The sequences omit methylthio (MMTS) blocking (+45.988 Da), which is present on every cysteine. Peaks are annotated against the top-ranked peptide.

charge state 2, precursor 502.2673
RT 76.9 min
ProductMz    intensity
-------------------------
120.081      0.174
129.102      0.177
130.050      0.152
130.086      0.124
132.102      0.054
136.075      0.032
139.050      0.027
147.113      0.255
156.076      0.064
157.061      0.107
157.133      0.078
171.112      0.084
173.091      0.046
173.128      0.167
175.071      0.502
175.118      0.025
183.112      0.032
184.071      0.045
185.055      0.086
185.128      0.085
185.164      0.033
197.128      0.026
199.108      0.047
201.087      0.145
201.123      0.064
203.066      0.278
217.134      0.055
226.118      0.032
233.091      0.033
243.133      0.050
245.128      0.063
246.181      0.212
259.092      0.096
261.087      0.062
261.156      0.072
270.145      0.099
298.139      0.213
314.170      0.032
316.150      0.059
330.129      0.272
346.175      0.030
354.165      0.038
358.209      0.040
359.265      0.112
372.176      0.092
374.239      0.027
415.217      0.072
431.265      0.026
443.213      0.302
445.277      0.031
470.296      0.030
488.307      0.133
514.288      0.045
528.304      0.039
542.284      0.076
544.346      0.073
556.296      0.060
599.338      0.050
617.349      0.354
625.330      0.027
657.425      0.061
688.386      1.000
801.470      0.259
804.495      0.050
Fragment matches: 147.11 y1 +K, 246.18 y2 +V, 359.27 y3 +L, 488.31 y4 +E, 617.35 y5 +E, 688.39 y6 +A, 801.47 y7 +L, 203.07 b2 +DS, 316.15 b3 +L, 129.10 y1-H2O, 130.09 y1-NH3, 470.30 y4-H2O, 599.34 y5-H2O, 185.06 b2-H2O, 298.14 b3-H2O, 175.07 a2, 157.13 int(LA-CO), 173.09 int(AE-CO), 173.13 int(SL-CO), 183.11 int(SL-H2O), 185.13 int(LA), 201.09 int(AE), 201.12 int(SL), 243.13 int(EL), 259.09 int(EE), 314.17 int(LAE), 330.13 int(AEE), 354.17 int(EEL-H2O), 372.18 int(EEL), 443.21 int(LAEE)
Best candidate: DSLAEELVK, 99%
PTMs: none | Calculated monoisotopic mass: 1002.5233 Da | Mass error: -3.3 ppm | Intensity explained: 73% | Bond coverage: 7 of 8 | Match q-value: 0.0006 | Species: Marchantia polymorpha | Measured neutral mass: 1002.520 Da | Stretches of unproven order: D1-S2
Probably co-isolated: TPFIVALNK [z=2] - 199.11 b2, 261.16 y2, 346.18 b3, 374.24 y3, 445.28 y4, 544.35 y5, 657.43 y6, 804.50 y7

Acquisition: Sample from Marchantia polymorpha. The proteins underwent trypsin digestion. How were the spectra acquired? On Orbitrap Exploris 480, using HCD.